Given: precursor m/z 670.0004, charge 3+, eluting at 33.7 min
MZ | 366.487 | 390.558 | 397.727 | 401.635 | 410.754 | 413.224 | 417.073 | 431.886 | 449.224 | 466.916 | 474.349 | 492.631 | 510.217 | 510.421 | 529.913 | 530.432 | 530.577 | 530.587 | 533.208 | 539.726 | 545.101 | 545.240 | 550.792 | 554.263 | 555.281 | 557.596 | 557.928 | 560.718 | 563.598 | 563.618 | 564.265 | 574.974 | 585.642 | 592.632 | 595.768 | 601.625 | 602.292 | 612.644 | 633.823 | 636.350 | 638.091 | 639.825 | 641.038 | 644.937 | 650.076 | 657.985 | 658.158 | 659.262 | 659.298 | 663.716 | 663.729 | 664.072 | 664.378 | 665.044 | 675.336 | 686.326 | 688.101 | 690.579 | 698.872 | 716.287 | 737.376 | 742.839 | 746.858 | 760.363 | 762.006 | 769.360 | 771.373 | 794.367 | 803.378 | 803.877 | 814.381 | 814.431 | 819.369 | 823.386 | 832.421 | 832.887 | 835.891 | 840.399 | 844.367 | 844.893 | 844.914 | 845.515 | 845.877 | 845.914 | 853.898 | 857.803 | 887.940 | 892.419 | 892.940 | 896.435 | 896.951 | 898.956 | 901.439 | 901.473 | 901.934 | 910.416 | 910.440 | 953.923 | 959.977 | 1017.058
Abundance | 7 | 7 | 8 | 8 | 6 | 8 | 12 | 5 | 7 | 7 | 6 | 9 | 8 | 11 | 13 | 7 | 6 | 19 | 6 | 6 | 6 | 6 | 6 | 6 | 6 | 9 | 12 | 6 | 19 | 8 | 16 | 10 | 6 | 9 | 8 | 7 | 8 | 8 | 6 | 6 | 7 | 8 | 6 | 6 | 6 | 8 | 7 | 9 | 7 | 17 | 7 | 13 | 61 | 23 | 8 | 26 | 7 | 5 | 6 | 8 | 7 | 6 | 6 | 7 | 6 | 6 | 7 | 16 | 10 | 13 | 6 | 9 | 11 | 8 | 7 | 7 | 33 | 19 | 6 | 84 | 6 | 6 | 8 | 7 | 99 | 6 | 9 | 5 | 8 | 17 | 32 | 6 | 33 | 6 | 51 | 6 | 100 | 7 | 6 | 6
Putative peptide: AGDKDGDGKIGVEEFSTLVA (high, 90%)
Monoisotopic mass: 2006.9797 Da
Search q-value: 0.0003
Precursor neutral mass: 2006.979 Da
Peak labels: 910.440 = b18++, 853.898 = b17++, 844.893 = b17-H2O++, 901.934 = b18-NH3++, 901.439 = b18-H2O++, 686.326 = b14++, 794.367 = b16-H2O++, 803.877 = b16++ isotope, 803.378 = b16++, 659.262 = b7+, 716.287 = b8+, 959.977 = b19++

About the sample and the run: Sample: Mus musculus. Sample details: material: muscle; extract: endogenous peptide extract. Note that the peptides were measured with no protease digestion. The instrument used was timsTOF HT.